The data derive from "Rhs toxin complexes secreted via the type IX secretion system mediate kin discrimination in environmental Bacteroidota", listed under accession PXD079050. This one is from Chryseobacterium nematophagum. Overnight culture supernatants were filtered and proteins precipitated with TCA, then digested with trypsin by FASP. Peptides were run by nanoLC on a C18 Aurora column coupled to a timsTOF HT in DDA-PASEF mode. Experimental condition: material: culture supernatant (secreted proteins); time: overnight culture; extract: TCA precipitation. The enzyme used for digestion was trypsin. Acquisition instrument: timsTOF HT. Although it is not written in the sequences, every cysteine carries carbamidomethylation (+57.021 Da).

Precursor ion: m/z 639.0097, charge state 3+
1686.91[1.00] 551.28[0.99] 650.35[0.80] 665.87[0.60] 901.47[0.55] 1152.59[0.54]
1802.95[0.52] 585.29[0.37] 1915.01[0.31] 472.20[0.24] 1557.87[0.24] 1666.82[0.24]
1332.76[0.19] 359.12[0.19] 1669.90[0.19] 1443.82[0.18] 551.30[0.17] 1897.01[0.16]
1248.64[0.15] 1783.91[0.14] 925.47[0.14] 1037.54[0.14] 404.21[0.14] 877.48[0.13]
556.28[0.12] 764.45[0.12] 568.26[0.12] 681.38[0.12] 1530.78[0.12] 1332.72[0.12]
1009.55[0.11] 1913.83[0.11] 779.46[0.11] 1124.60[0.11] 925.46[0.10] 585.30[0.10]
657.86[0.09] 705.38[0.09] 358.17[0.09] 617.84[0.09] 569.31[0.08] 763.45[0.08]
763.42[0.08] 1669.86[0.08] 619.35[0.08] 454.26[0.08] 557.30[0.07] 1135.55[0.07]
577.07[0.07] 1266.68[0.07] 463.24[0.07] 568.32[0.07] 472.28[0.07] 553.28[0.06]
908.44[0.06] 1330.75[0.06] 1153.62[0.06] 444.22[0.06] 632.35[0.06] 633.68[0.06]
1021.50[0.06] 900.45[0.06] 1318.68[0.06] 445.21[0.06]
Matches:
1. IDENIPKDINIVFGEAK | 0.99
Precursor error: -1.3 ppm
Taxon: Chryseobacterium nematophagum
Measured neutral mass: 1914.007 Da
Marked peaks: b3+ 358.17; int DEN 359.12; y4+ 404.21; b8++ 463.24; b4+ 472.20; y5+ 551.28; b5-NH3+ 568.26; b5+ 585.29; y6-H2O+ 632.35; y6+ 650.35; y12++ 665.87; y7+ 763.42; y8+ 877.48; y16++ 901.47; b8-NH3+ 908.44; b8+ 925.46; b9-NH3+ 1021.50; a10+ 1124.60; b10-NH3+ 1135.55; b10+ 1152.59; b11-NH3+ 1248.64; y12+ 1330.75; y13+ 1443.82; y14+ 1557.87; y15-NH3+ 1669.90; y15+ 1686.91; y16-H2O+ 1783.91; p+ 1915.01